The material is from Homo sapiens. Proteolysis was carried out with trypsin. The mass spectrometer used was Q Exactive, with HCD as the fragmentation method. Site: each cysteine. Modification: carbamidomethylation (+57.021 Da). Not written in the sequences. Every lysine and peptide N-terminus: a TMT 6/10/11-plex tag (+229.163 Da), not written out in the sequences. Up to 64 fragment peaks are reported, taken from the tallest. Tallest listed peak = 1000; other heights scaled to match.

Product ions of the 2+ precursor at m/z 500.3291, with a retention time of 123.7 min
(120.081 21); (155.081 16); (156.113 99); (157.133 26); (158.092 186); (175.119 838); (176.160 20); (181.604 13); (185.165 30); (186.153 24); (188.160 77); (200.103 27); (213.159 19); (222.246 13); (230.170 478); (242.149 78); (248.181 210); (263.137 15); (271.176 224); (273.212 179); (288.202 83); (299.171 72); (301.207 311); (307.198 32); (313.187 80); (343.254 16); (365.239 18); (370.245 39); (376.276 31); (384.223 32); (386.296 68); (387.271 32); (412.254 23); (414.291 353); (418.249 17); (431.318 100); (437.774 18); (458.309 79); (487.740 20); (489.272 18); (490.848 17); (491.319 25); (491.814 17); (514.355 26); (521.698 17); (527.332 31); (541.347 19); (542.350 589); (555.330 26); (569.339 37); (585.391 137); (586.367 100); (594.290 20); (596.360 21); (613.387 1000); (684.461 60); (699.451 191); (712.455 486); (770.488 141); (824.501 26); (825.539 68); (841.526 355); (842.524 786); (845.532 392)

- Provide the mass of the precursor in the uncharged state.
  (m/z − 1.00728) × 2 = 998.644 Da.

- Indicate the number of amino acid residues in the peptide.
  Number of residues: 7.

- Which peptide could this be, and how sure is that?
  AIQAVLR, 0.99

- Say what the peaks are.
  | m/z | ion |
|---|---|
| 158.092 | y1-NH3 |
| 175.119 | y1 |
| 185.165 | internal VL-CO |
| 200.103 | internal QA |
| 213.159 | internal VL |
| 230.170 | tag ion |
| 242.149 | internal IQ |
| 271.176 | y2-NH3 |
| 273.212 | a1 |
| 288.202 | y2 |
| 299.171 | internal QAV |
| 301.207 | b1 |
| 313.187 | internal IQA |
| 370.245 | y3-NH3 |
| 386.296 | a2 |
| 387.271 | y3 |
| 412.254 | internal IQAV |
| 414.291 | b2 |
| 458.309 | y4 |
| 491.319 | precursor-H2O 2+ |
| 491.814 | precursor-NH3 2+ |
| 514.355 | a3 |
| 542.350 | b3 |
| 569.339 | y5-NH3 |
| 585.391 | a4 |
| 586.367 | y5 |
| 596.360 | b4-NH3 |
| 613.387 | b4 |
| 684.461 | a5 |
| 699.451 | y6 |
| 712.455 | b5 |
| 825.539 | b6 |

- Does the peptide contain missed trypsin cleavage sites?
  Missed sites: 0.

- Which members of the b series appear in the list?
  b1, b2, b3, b4, b5 and b6.